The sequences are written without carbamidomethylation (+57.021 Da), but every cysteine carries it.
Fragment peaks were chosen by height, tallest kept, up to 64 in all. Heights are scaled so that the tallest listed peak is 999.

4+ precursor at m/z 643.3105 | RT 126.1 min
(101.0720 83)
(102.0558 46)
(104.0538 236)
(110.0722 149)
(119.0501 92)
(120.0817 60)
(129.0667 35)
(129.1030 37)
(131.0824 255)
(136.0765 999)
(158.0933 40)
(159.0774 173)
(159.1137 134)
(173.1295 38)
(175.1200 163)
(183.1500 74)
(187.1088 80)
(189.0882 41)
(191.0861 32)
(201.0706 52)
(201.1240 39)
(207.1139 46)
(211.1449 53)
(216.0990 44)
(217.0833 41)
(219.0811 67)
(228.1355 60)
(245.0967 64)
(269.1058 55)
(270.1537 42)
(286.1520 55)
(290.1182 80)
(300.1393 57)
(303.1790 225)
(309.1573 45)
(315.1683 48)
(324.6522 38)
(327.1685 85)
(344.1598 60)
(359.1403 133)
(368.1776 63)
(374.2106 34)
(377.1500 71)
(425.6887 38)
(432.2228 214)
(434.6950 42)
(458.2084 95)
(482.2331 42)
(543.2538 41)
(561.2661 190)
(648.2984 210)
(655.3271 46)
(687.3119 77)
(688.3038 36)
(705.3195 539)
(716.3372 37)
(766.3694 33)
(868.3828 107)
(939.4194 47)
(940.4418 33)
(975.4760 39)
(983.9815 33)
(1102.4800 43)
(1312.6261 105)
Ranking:
1. SAMSVQSSLVMHPIYAYGSEEQR | 0.99
PTMs: none
Monoisotopic mass: 2569.1941 Da
Precursor mass error: +7.3 ppm
Matched intensity: 88%
Protein match: Glutaryl-CoA dehydrogenase, mitochondrial (GCDH, Q92947)
Location: 139-161
Fragment ions: immonium Q = 101.0720; immonium E = 102.0558; immonium M = 104.0538; immonium H = 110.0722; a2 = 131.0824; immonium Y = 136.0765; y1-NH3 = 158.0933; b2 = 159.0774; SV-CO internal = 159.1137; SL-CO internal = 173.1295; y1 = 175.1200; PI-CO internal = 183.1500; SV internal = 187.1088; SE-CO internal = 189.0882; MS-CO internal = 191.0861; MS-H2O internal = 201.0706; SL internal = 201.1240; PI internal = 211.1449; QS internal = 216.0990; SE internal = 217.0833; MS internal = 219.0811; VQ internal = 228.1355; MH internal = 269.1058; y2-NH3 = 286.1520; b3 = 290.1182; y2 = 303.1790; SVQ internal = 315.1683; y5++ = 324.6522; y6-H2O++ = 344.1598; b4-H2O = 359.1403; VMH internal = 368.1776; PIY internal = 374.2106; b4 = 377.1500; y7-H2O++ = 425.6887; y3 = 432.2228; y7++ = 434.6950; b5-H2O = 458.2084; y4-H2O = 543.2538; y4 = 561.2661; y5 = 648.2984; y6-H2O = 687.3119; y6 = 705.3195; y12-H2O++ = 716.3372; y7 = 868.3828; y8 = 939.4194; y17++ = 983.9815; y9 = 1102.4800; y11 = 1312.6261

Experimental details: The sample was taken from Homo sapiens. Recorded for this sample: method: Q Exactive, LC-MS/MS. Protein cleavage by trypsin. Fragmentation was done with HCD.